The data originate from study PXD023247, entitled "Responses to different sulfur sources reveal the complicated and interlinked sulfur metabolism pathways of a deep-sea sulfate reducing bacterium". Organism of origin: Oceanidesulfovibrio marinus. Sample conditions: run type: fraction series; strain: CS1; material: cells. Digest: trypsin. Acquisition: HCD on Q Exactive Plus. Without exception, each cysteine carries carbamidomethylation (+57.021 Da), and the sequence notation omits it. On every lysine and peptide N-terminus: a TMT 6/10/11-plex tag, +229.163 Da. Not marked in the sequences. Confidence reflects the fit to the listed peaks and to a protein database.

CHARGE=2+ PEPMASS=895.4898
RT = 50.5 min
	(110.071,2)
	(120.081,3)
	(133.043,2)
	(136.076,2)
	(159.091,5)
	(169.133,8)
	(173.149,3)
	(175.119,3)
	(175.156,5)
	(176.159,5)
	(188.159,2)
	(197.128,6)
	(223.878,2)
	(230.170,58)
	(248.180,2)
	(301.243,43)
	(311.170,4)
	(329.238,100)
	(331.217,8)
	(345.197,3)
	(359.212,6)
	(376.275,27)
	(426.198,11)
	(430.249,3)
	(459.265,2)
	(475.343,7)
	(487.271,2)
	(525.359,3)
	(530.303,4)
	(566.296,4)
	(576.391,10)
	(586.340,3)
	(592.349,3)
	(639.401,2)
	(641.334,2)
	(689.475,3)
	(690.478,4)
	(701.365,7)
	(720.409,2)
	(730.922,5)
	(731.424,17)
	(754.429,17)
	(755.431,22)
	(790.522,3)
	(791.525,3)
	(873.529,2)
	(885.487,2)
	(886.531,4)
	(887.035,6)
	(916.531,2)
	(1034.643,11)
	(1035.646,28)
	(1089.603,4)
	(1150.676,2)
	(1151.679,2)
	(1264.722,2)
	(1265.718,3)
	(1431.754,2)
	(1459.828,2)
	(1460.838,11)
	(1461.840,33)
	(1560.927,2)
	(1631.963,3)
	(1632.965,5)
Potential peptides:
1. EAGVDLAVFEAGLGGR (90%)
PTMs: only the fixed ones; Calculated monoisotopic mass: 1788.9573 Da; Error: +4.3 ppm; Backbone bonds with an ion: 9 of 15; Neutral mass: 1788.965 Da; Order not shown by the fragments: L6-A7, V8-E10, G12-G15
Fragment matches: F immonium at 120.081, y1+ at 175.119, intact tag at 230.170, a1+ at 331.217, b1+ at 359.212, b2+ at 430.249, y5+ at 459.265, b3+ at 487.271, y6+ at 530.303, b4+ at 586.340, y7-H2O+ at 641.334, b5+ at 701.365, b7+ at 885.487, y11+ at 1089.603, y15+ at 1431.754
Likely also present: VPVNDPFTLTVK [z=2] - y1+ at 376.275, y2+ at 475.343, b3+ at 525.359, y3+ at 576.391, b4+ at 639.401, y4+ at 689.475, b5+ at 754.429, y5+ at 790.522, y7+ at 1034.643, y11+ at 1459.828